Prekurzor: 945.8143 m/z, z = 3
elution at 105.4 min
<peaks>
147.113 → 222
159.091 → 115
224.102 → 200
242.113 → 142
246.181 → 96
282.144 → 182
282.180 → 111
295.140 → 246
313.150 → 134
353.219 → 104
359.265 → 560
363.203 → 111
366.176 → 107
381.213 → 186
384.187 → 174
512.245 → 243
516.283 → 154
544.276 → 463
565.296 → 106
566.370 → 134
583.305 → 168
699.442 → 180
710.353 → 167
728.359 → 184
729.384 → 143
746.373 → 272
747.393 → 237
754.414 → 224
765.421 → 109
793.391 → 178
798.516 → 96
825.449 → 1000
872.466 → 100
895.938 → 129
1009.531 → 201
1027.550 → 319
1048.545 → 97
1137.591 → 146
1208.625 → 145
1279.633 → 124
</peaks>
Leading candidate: TTPPSVYPLAPGSAAQTNSMVTLGC[+31.9898]LVK (very low)
Fragment assignments: 359.265 y3; 544.276 internal-PPSVY; 1027.550 b10; 746.373 b7; 512.245 internal-PGSAAQ; 147.113 y1; 1009.531 b10-H2O; 224.102 internal-PGS-H2O; 381.213 internal-PPSV; 728.359 b7-H2O; 282.144 b3-H2O; 384.187 internal-PGSAA; 583.305 b6; 242.113 internal-PGS; 313.150 internal-APGS; 895.938 y18-H2O++; 1279.633 y12-H2O; 282.180 internal-PLA; 765.421 y7; 565.296 b6-H2O; 246.181 y2

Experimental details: Source species: Rattus norvegicus. The study asks how the activated GLP-1 receptor in pancreatic beta cells links to mitochondrial remodelling. Anti-FLAG co-immunoprecipitates from rat INS-1 832/3 cells stably expressing SNAP/FLAG-tagged human GLP-1R were analysed by label-free LC-MS/MS to define receptor interactors under vehicle versus brief agonist stimulation. Proteins were proteolysed with trypsin. Instrument: Q Exactive, HCD.